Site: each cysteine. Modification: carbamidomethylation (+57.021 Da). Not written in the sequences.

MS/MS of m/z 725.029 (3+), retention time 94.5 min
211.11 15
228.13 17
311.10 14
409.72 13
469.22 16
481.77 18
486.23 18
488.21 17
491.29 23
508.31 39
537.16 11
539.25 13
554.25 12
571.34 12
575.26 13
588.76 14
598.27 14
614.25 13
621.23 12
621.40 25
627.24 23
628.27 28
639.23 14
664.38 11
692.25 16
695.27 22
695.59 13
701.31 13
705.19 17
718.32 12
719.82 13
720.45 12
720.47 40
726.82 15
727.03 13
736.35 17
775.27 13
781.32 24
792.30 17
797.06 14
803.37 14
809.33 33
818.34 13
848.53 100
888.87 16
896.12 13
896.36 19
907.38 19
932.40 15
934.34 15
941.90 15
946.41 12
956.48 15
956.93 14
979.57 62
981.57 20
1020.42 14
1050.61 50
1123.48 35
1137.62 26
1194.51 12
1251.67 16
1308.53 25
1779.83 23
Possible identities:
  NLGNSCYLNSAMQVLFTIK: almost certain
Modifications: only the fixed ones
Elemental formula: C95H153N25O29S2
Matched intensity: 45%
Cleavages seen: 11 of 18
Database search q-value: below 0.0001
Order taken from the database: N1-L2, G3-S5, C6-Y7, F16-K19
Annotated peaks: 211.11 [b2-NH3], 228.13 [b2], 481.77 [y8-NH3++], 486.23 [b5], 491.29 [y4-NH3], 508.31 [y4], 621.40 [y5], 720.47 [y6], 792.30 [b7-NH3], 809.33 [b7], 848.53 [y7], 979.57 [y8], 1050.61 [y9], 1123.48 [b10], 1137.62 [y10], 1194.51 [b11], 1251.67 [y11], 1308.53 [b12-NH3]

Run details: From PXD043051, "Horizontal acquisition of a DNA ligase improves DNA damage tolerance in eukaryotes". Sample source (organism): Adineta vaga. Recorded for this sample: material: whole animal soluble protein extract. The enzyme used for digestion was trypsin. Measured on timsTOF Pro.